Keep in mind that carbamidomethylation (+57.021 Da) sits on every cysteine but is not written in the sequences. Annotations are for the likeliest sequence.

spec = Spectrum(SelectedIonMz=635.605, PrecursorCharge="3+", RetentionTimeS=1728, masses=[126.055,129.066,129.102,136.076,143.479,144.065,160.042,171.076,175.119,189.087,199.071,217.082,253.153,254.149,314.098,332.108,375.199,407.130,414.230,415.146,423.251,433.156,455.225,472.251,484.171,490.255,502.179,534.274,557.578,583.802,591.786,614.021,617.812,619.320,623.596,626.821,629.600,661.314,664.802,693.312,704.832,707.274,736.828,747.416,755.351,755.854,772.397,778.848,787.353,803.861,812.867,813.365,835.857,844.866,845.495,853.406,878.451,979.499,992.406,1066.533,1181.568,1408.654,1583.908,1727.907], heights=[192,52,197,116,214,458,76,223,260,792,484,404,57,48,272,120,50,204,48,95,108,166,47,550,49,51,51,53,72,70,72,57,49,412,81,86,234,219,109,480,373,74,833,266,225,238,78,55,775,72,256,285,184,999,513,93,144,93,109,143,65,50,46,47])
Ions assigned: 175.119 -> y1 +R, 375.199 -> y3 +AE, 472.251 -> y4 +P, 619.320 -> y5 +F, 747.416 -> y6 +K, 878.451 -> y7 +M, 979.499 -> y8 +T, 490.255 -> y8 2+, 1066.533 -> y9 +S, 1181.568 -> y10 +D, 664.802 -> y11 2+ +M(+15.99), 693.312 -> y12 2+ +G, 736.828 -> y13 2+ +S, 787.353 -> y14 2+ +T, 844.866 -> y15 2+ +D, 217.082 -> b2 +DT, 332.108 -> b3 +D, 433.156 -> b4 +T, 455.225 -> y4-NH3, 661.314 -> y12-CH4SO 2+, 1408.654 -> y13-CH4SO, 704.832 -> y13-CH4SO 2+, 755.351 -> y14-CH4SO 2+, 812.867 -> y15-CH4SO 2+, 835.857 -> y15-H2O 2+, 199.071 -> b2-H2O, 314.098 -> b3-H2O, 415.146 -> b4-H2O, 502.179 -> b5-H2O, 189.087 -> a2, 629.600 -> precursor-H2O 3+, 755.854 -> y14-CH4SO 2+ isotope, 813.365 -> y15-CH4SO 2+ isotope
Possible identities:
1. DTDTSGM(+15.99)DSTMKFPAER [99%]
Modified residues: oxidation on M7
Molecular formula: C76H121N21O32S2
Bonds covered: 14 of 16
Source protein: Chromosome condensation protein dpy-27 (dpy-27, P48996)
Residues: 685-701
Organism: Caenorhabditis elegans
Neutral mass: 1903.793 Da

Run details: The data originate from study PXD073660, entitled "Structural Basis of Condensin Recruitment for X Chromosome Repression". Origin (species): Caenorhabditis elegans. Recombinant proteins cross-linked with 0.5 mM BS3, cross-linked bands excised from SDS-PAGE, in-gel trypsin digest; Vanquish Neo with 50 cm µPAC Neo column, 60 min gradient; Orbitrap Ascend DDA, stepped HCD. Sample details: treatment: BS3 cross-linking; dose: 0.5 mM BS3; extract: in-gel trypsin digest of cross-linked bands. The enzyme used for digestion was trypsin. The spectra were recorded on Orbitrap Ascend.